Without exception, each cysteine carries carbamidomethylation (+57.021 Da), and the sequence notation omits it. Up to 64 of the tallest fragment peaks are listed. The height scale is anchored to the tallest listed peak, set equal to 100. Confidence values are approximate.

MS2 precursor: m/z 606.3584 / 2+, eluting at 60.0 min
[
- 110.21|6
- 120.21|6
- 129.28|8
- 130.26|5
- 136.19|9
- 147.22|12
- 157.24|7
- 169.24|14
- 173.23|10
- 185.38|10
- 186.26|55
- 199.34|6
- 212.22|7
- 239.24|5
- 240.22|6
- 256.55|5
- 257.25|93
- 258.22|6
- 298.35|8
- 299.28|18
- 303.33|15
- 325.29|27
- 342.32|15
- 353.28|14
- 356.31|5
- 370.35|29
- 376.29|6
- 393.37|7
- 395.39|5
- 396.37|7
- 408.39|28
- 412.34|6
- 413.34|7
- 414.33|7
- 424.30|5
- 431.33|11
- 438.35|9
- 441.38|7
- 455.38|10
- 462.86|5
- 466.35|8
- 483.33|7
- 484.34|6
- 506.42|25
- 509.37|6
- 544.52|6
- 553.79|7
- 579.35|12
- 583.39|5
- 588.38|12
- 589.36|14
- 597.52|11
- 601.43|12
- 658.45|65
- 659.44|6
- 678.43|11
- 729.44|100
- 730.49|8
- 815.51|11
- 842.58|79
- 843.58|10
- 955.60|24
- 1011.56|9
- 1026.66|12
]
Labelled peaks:
147.22 y1 +K
303.33 y3 +GV
431.33 y4 +Q
544.52 y5 +L
601.43 y6 +G
658.45 y7 +G
729.44 y8 +A
842.58 y9 +L
955.60 y10 +L
1026.66 y11 +A
186.26 b2 +AN
257.25 b3 +A
370.35 b4 +L
483.33 b5 +L
413.34 y4-H2O
414.33 y4-NH3
169.24 b2-NH3
239.24 b3-H2O
240.22 b3-NH3
353.28 b4-NH3
466.35 b5-NH3
342.32 a4
455.38 a5
597.52 prec-H2O++
659.44 y7 iso1
730.49 y8 iso1
843.58 y9 iso1
Likeliest peptide: ANALLAGGLQGVK (very high, 99%)
Molecular formula: C53H94N16O16 | Monoisotopic mass: 1210.7034 Da | Share of listed intensity explained: 65% | Backbone bonds with an ion: 10 of 12 | Residues whose order the peaks leave open: A1-N2, G11-V12

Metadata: Sample conditions: organism: Salmonella enterica serovar Typhimurium; material: cells; medium: M9CA medium with glucose. The digestion used trypsin. Tandem mass spectra were obtained on Orbitrap Fusion Lumos. Fragment masses are of low resolution, good to about 0.5 m/z.